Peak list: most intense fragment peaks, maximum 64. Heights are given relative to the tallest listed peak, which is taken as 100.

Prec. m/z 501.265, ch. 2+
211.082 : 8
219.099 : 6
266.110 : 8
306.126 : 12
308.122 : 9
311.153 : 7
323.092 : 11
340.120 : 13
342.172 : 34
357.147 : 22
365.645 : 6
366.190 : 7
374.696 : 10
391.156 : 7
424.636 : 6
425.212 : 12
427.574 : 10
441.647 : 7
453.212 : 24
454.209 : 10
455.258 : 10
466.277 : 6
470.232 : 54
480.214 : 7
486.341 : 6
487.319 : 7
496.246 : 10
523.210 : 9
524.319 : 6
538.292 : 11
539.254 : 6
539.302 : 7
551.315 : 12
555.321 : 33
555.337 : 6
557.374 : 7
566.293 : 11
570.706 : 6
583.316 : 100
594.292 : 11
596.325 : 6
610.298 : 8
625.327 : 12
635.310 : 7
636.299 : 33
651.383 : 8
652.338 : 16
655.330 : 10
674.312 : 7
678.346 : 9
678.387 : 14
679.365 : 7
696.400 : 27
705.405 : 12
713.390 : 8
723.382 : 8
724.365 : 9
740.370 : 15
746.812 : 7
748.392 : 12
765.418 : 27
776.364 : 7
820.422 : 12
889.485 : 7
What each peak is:
583.316  b5
470.232  b4
555.321  a5
765.418  b7-H2O
696.400  b6
357.147  internal-QNN
678.387  b6-H2O
306.126  y3
566.293  b5-NH3
455.258  internal-NNLL
219.099  y2
Ranked matches:
* IQNNLLSAE: 0.95
Modifications: none
Elemental formula: C42H72N12O16
Theoretical neutral mass: 1000.5189 Da
Share of listed intensity explained: 38%
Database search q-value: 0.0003
Observed mass: 1000.515 Da
Termini: one end was not made by the enzyme
Residues the ladder does not order: I1-N4, A8-E9

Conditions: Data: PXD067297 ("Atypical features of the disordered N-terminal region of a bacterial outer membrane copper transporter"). Sample species: Caulobacter vibrioides NA1000. Experimental condition: strain: NA1000; medium: PYE. Enzymatic digestion was performed using trypsin. Acquisition instrument: timsTOF Pro.